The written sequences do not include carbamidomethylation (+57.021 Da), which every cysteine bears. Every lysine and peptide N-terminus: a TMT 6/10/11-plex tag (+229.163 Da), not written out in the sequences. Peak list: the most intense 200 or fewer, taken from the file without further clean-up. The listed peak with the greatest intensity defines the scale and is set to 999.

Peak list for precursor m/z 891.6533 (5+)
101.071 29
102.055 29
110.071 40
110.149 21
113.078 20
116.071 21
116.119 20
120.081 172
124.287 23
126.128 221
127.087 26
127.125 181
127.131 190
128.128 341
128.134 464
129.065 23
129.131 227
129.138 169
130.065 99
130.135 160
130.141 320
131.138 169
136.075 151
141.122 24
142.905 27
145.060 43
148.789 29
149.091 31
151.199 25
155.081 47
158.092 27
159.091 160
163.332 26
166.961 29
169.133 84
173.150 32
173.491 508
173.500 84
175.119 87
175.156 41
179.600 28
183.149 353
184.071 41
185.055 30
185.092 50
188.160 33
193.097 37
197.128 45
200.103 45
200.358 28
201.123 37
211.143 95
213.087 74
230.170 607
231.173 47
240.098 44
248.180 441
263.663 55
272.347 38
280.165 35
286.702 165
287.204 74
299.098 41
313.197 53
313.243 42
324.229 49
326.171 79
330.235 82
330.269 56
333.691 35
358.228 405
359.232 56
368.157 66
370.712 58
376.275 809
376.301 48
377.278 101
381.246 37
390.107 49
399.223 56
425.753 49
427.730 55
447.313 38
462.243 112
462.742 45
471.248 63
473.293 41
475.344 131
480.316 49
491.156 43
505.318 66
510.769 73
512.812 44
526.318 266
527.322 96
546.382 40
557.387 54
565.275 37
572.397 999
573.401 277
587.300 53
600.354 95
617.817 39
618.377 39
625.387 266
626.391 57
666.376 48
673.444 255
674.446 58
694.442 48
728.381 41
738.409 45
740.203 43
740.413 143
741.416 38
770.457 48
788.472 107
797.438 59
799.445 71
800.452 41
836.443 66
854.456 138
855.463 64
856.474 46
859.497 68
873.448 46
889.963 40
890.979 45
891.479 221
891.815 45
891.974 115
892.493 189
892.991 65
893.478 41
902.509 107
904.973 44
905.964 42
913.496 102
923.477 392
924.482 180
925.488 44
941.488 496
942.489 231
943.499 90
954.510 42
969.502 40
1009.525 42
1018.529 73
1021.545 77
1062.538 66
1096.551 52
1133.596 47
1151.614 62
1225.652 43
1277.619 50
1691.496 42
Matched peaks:
* 376.275 = y1+ +K
* 475.344 = y2+ +V
* 572.397 = y3+ +P
* 286.702 = y3++
* 673.444 = y4+ +T
* 788.472 = y5+ +D
* 902.509 = y6+ +N
* 1062.538 = y7+ +C
* 358.228 = b1+ +Q
* 526.318 = b3+ +PA
* 625.387 = b4+ +V
* 740.413 = b5+ +D
* 797.438 = b6+ +G
* 854.456 = b7+ +G
* 941.488 = b8+ +S
* 770.457 = y5-H2O+
* 836.443 = b7-H2O+
* 923.477 = b8-H2O+
* 330.235 = a1+
* 913.496 = a8+
* 145.060 = internal GS
* 169.133 = internal PV-CO
* 183.149 = internal PI-CO
* 185.092 = internal SP
* 197.128 = internal PV
* 211.143 = internal PI
* 324.229 = internal PIL
* 368.157 = internal GYF
* 390.107 = internal CND
* 473.293 = internal DK
* 491.156 = internal CNDT
* 101.071 = imm Q
* 102.055 = imm E
* 120.081 = imm F
* 136.075 = imm Y
* 159.091 = imm W
* 230.170 = intact tag
* 126.128 = tag reporter
* 127.125 = tag reporter
* 127.131 = tag reporter
* 128.128 = tag reporter
* 128.134 = tag reporter
* 129.131 = tag reporter
* 129.138 = tag reporter
* 130.135 = tag reporter
* 130.141 = tag reporter
* 131.138 = tag reporter
* 231.173 = intact tag 13C
* 287.204 = y3++ 13C
* 359.232 = b1+ 13C
* 377.278 = y1+ 13C
* 527.322 = b3+ 13C
* 573.401 = y3+ 13C
* 626.391 = b4+ 13C
* 674.446 = y4+ 13C
* 741.416 = b5+ 13C
* 855.463 = b7+ 13C
* 856.474 = b7+ 13C2
* 924.482 = b8-H2O+ 13C
* 925.488 = b8-H2O+ 13C2
* 942.489 = b8+ 13C
* 943.499 = b8+ 13C2
Candidates, best first:
  QPAVDGGSPILGYFIDKCEVGTNNWSQCNDTPVK 90%
Theoretical neutral mass: 4453.2291 Da | Mass error: +0.2 ppm | Backbone bonds with an ion: 14 of 33 | Order not shown by the fragments: P2-A3, P9-Q27

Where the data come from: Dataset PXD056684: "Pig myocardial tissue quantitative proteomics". Source organism: Sus scrofa domesticus. Recorded for this sample: strain: Large White; material: myocardial tissue. Peptides were produced with trypsin as the protease. Mass spectrometer: Orbitrap Fusion. Fragmentation method: HCD.